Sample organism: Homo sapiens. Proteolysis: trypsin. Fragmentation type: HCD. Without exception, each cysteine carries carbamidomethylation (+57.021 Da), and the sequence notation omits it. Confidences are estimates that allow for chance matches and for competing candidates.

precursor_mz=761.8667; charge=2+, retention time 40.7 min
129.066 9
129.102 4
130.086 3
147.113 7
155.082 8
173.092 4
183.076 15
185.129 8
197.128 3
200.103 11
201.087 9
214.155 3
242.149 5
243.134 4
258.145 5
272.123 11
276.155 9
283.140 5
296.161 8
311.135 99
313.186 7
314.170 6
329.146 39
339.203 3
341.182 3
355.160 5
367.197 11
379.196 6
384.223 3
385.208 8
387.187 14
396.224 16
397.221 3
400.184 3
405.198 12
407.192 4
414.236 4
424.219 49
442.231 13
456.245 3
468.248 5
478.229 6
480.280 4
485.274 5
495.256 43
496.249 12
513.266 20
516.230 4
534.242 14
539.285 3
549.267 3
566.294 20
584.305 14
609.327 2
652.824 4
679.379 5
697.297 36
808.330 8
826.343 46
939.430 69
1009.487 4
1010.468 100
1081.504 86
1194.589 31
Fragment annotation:
y1	147.113
y2	276.155
y3	405.198
y4	534.242
y5	697.297
y6	826.343
y7	939.430
y8	1010.468
y9	1081.504
y10	1194.589
b2	201.087
b3	329.146
b4	442.231
b5	513.266
b6	584.305
y1-18	129.102
y1-17	130.086
y2-18	258.145
y3-18	387.187
y4-18	516.230
y6-18	808.330
y11-18^2	652.824
b2-18	183.076
b3-18	311.135
b4-18	424.219
b5-18	495.256
b6-18	566.294
b7-18	679.379
a2	173.092
a4	414.236
a5	485.274
int. LA	185.129
int. AQ	200.103
int. QL-28	214.155
int. QL	242.149
int. LQ[Deamidated]	243.134
int. AQL	313.186
int. ALQ[Deamidated]	314.170
int. AQLA	384.223
int. AALQ[Deamidated]	385.208
Top hit: EAQLAALQ[Deamidated]YEEEK (confidence 0.99)
Molecular formula: C66H103N15O26; Precursor error: -0.7 ppm; Matched intensity: 86%; Bond coverage: 11 of 12; Order not fixed by the main ion series: E1-A2